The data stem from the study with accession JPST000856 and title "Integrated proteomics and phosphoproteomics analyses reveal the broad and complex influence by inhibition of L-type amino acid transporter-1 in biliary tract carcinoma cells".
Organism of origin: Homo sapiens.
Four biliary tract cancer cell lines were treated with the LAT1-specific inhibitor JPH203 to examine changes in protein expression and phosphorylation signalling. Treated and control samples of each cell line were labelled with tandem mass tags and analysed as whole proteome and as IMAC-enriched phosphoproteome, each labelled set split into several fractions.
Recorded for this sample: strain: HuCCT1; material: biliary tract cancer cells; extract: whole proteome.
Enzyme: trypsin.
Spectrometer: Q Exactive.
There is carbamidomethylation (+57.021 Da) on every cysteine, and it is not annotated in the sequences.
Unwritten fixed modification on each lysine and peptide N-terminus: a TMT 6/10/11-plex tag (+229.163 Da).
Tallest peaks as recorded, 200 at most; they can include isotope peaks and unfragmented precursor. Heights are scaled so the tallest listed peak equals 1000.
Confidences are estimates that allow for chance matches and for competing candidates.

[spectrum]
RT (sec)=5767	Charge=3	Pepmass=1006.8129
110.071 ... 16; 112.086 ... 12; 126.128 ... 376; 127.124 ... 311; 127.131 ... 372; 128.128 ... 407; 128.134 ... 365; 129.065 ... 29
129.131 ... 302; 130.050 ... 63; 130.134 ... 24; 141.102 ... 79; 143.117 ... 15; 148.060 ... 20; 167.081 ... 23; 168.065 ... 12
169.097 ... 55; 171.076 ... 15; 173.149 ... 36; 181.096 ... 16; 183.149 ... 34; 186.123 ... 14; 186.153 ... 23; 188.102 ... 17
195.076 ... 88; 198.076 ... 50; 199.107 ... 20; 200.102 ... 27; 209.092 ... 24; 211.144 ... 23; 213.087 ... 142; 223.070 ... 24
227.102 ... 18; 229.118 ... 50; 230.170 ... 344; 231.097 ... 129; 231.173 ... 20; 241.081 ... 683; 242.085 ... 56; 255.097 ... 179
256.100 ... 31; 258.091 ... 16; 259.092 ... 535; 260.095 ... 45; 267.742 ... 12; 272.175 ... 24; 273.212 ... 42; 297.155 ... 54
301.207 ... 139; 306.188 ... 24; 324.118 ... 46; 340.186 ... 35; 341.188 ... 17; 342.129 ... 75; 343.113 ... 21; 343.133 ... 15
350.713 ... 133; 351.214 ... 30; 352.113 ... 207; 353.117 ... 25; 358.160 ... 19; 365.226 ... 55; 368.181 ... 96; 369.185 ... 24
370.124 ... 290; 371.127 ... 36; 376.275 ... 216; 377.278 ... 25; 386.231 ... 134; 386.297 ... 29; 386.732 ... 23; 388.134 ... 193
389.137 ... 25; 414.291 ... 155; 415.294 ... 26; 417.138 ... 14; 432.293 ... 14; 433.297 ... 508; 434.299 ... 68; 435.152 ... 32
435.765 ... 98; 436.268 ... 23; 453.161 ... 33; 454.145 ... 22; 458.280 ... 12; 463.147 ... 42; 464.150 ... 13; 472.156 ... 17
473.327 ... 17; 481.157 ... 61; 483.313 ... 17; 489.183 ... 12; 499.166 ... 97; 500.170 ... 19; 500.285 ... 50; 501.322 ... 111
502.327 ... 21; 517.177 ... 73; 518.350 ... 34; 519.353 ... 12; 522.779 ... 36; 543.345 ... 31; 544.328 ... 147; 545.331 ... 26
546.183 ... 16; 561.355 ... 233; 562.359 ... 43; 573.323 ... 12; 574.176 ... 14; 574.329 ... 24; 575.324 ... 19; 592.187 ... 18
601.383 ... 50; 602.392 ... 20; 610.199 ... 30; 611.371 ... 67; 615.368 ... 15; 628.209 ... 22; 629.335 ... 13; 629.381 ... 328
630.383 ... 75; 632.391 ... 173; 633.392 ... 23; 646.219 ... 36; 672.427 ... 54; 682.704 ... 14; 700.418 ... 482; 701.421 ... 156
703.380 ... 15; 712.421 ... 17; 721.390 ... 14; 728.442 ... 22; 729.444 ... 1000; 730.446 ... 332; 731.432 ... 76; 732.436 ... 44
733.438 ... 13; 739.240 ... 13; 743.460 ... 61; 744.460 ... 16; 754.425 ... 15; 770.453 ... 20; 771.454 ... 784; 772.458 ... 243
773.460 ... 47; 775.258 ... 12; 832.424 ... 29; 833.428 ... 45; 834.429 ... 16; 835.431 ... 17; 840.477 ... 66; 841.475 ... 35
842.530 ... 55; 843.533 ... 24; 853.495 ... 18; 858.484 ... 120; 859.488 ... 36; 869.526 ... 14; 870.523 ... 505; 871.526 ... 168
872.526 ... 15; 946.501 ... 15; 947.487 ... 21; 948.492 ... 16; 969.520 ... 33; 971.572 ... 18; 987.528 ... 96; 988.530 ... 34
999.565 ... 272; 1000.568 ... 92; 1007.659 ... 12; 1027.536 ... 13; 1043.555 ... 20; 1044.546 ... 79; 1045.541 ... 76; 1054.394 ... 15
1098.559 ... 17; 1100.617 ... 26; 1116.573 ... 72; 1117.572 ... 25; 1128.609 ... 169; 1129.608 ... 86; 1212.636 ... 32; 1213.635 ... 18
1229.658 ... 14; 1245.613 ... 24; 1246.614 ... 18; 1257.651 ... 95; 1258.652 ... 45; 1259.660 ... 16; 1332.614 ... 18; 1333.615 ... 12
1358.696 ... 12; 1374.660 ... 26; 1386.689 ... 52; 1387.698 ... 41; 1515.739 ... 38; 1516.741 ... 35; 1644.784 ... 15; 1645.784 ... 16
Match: ALSQAAVEEEEEEEEEEEPAQGK, confident, 99%
Formula: C120[13C]8H202N28[15N]2O53
Theoretical neutral mass: 3017.4243 Da
Precursor error: -2.4 ppm
Share of listed intensity explained: 79%
Cleavages seen: 22 of 22
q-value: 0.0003
Observed mass: 3017.417 Da
Marked peaks:
mz,ion
126.128,reporter
127.124,reporter
127.131,reporter
128.128,reporter
128.134,reporter
129.131,reporter
130.134,reporter
141.102,int PA-CO
169.097,int PA
199.107,int EP-CO
200.102,int QA
209.092,int EP-H2O
227.102,int EP
229.118,int VE
230.170,cleaved tag
231.097,int EE-CO
231.173,cleaved tag+i
241.081,int EE-H2O
242.085,int EE-H2O+i
259.092,int EE
260.095,int EE+i
273.212,a1
297.155,int PAQ
301.207,b1
358.160,int VEE
365.226,y5^2
370.124,int EEE-H2O
371.127,int EEE-H2O+i
376.275,y1
377.278,y1+i
386.297,a2
388.134,int EEE
389.137,int EEE+i
414.291,b2
415.294,b2+i
433.297,y2
434.299,y2+i
473.327,a3
483.313,b3-H2O
501.322,b3
502.327,b3+i
517.177,int EEEE
543.345,y3-H2O
544.328,y3-NH3
545.331,y3-NH3+i
561.355,y3
562.359,y3+i
601.383,a4
611.371,b4-H2O
615.368,y4-NH3
629.381,b4
630.383,b4+i
632.391,y4
633.392,y4+i
672.427,a5
700.418,b5
701.421,b5+i
712.421,y5-NH3
729.444,y5
730.446,y5+i
743.460,a6
744.460,a6+i
754.425,b6-NH3
771.454,b6
772.458,b6+i
773.460,b6+2i
840.477,y6-H2O
841.475,y6-H2O+i
842.530,a7
843.533,a7+i
853.495,b7-NH3
858.484,y6
859.488,y6+i
870.523,b7
871.526,b7+i
872.526,b7+2i
969.520,y7-H2O
971.572,a8
987.528,y7
988.530,y7+i
999.565,b8
1000.568,b8+i
1098.559,y8-H2O
1100.617,a9
1116.573,y8
1117.572,y8+i
1128.609,b9
1129.608,b9+i
1229.658,a10
1245.613,y9
1246.614,y9+i
1257.651,b10
1258.652,b10+i
1259.660,b10+2i
1358.696,a11
1374.660,y10
1386.689,b11
1387.698,b11+i
1515.739,b12
1516.741,b12+i
1644.784,b13
1645.784,b13+i